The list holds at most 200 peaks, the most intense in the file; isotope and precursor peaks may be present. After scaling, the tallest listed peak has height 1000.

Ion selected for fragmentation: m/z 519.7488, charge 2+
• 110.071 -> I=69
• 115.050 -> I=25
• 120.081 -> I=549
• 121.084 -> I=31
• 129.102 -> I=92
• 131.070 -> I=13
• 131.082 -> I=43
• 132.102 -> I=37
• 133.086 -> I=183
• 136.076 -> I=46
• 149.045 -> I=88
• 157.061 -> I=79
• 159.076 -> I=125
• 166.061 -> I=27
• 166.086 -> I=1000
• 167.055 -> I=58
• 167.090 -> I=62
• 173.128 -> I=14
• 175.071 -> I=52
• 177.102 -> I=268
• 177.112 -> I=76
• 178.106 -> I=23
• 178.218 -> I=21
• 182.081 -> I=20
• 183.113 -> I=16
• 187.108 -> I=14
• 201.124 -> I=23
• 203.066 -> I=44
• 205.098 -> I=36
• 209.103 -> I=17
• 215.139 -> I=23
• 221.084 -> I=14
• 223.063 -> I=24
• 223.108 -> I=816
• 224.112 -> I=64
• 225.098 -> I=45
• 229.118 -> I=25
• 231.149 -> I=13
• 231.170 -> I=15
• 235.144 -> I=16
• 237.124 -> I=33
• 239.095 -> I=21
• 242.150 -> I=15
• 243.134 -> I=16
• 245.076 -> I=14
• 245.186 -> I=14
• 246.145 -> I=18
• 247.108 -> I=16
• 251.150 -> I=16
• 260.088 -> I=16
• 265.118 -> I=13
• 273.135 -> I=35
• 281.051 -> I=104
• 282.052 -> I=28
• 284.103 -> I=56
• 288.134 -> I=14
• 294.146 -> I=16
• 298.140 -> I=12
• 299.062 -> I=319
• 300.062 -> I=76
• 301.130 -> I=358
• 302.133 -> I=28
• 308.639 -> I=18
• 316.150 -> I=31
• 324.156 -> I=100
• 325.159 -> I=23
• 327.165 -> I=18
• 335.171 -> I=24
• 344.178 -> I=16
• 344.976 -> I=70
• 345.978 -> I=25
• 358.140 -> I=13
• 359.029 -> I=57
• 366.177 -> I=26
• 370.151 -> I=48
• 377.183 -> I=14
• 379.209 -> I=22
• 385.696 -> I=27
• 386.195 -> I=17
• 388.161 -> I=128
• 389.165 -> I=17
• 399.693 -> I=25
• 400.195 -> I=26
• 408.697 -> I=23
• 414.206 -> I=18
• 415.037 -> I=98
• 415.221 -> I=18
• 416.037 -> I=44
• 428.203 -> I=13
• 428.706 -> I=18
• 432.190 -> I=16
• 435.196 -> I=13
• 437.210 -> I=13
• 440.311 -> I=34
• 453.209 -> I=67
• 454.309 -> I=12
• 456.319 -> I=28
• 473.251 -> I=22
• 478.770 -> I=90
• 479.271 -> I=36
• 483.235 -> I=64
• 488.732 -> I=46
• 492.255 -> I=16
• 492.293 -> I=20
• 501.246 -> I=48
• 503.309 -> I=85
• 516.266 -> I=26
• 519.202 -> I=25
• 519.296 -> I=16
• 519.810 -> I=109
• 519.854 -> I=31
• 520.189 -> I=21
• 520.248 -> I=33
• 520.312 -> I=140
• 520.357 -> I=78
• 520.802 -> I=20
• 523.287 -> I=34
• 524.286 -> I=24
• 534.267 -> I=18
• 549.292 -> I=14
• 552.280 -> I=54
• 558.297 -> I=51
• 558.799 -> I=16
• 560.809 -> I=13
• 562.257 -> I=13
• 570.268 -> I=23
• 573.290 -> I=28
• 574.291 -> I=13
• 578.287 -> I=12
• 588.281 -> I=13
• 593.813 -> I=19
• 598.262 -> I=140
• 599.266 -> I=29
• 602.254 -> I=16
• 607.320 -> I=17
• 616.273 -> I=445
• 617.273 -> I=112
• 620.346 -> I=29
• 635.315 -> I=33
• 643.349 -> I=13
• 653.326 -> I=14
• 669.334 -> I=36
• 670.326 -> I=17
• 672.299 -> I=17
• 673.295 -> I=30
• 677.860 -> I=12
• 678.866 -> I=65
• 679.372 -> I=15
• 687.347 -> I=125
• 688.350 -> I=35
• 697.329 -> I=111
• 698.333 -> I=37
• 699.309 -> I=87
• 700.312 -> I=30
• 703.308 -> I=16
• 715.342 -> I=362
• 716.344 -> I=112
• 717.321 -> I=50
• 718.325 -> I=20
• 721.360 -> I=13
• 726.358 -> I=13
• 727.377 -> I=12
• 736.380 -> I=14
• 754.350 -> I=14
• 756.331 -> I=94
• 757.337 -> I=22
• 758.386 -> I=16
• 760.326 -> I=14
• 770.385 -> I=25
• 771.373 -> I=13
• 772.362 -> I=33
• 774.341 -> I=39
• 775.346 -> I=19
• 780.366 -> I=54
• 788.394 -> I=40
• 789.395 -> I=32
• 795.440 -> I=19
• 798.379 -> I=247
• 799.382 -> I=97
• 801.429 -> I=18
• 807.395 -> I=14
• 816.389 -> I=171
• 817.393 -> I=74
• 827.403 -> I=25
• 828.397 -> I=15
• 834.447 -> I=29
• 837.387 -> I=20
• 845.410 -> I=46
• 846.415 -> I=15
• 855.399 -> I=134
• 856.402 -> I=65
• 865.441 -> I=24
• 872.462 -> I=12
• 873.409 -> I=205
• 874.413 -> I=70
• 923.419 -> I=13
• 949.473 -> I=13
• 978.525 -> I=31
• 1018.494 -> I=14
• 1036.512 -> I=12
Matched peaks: 166.086 is y1, 223.108 is y2, 120.081 is imm(F), 616.273 is b5, 715.342 is b6, 301.130 is b2, 798.379 is b7-H2O, 873.409 is b8, 816.389 is b7, 598.262 is b5-H2O, 855.399 is b8-H2O, 388.161 is b3, 159.076 is internal TG, 687.347 is a6, 617.273 is b5 iso1, 716.344 is b6 iso1, 697.329 is b6-H2O, 324.156 is y3, 799.382 is b7-H2O iso1, 817.393 is b7 iso1, 874.413 is b8 iso1, 110.071 is imm(H), 453.209 is internal HSLD, 856.402 is b8-H2O iso1, 483.235 is b4-H2O, 224.112 is y2 iso1, 167.090 is y1 iso1, 370.151 is b3-H2O, 501.246 is b4, 845.410 is a8, 136.076 is imm(Y), 225.098 is internal HS, 131.082 is internal TG-CO, 788.394 is a7, 698.333 is b6-H2O iso1, 205.098 is y2-H2O, 273.135 is a2, 688.350 is a6 iso1, 789.395 is a7 iso1, 316.150 is internal SLD, 121.084 is imm(F) iso1, 599.266 is b5-H2O iso1, 302.133 is b2 iso1, 400.195 is b7-H2O²⁺ iso1, 399.693 is b7-H2O²⁺, 229.118 is internal LD, 325.159 is y3 iso1, 408.697 is b7²⁺, 201.124 is internal SL, 473.251 is a4, 308.639 is b5²⁺, 415.221 is internal SLDV, 389.165 is b3 iso1, 183.113 is internal SL-H2O, 846.415 is a8 iso1, 173.128 is internal SL-CO, 437.210 is b8²⁺, 428.203 is b8-H2O²⁺, 588.281 is a5, 298.140 is internal SLD-H2O
Leading candidate: YHSLDVTGF
Probability correct: 99%
Alternatives: nothing close
Molecular formula: C48H67N11O15 | Calculated monoisotopic mass: 1037.4818 Da | Intensity explained: 58%

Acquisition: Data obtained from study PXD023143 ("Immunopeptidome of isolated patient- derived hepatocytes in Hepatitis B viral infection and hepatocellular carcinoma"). This sample is of Homo sapiens origin. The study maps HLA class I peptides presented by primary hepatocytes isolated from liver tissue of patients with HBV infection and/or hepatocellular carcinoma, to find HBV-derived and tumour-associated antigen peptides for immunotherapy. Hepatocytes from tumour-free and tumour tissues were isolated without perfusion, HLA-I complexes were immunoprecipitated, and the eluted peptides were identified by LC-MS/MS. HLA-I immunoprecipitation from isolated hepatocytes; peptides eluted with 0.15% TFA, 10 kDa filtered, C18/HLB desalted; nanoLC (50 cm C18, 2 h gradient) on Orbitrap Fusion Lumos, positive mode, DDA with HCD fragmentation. Sample conditions: extract: HLA-I bound peptides (immunoprecipitation). Keep in mind that nobody digested this sample with a protease before measuring it. The mass spectrometer used was Orbitrap Fusion Lumos, with HCD as the fragmentation method.